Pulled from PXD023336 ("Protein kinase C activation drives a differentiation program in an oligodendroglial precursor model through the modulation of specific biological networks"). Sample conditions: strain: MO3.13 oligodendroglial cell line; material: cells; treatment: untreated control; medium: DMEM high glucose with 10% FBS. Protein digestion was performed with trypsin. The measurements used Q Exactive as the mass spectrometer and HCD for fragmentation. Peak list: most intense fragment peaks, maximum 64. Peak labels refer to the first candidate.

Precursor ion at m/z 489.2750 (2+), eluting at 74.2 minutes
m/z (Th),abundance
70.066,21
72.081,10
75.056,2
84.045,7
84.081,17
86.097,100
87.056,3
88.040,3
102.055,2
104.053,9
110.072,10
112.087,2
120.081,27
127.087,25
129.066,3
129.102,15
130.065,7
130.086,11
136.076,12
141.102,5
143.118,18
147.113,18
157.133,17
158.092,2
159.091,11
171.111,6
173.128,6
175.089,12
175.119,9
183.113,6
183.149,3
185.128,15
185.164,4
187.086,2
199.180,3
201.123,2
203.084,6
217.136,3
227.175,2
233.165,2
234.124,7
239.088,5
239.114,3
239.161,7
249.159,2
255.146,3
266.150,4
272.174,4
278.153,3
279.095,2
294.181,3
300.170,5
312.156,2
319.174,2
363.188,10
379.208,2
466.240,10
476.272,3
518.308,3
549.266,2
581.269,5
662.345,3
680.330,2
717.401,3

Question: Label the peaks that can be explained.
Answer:
- 175.119: y1
- 319.174: y3
- 466.240: y4
- 581.269: y5
- 680.330: y6
- 185.128: b2
- 158.092: y1-NH3
- 157.133: a2
- 72.081: immonium V
- 86.097: immonium L/I
- 88.040: immonium D
- 112.087: immonium R-NH3
- 120.081: immonium F

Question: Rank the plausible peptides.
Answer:
1. LALVDFGSR (prob. 99%)

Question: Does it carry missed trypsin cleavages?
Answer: No missed cleavages.

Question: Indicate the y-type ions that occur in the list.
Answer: y1, y3, y4, y5 and y6.

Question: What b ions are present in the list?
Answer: b2.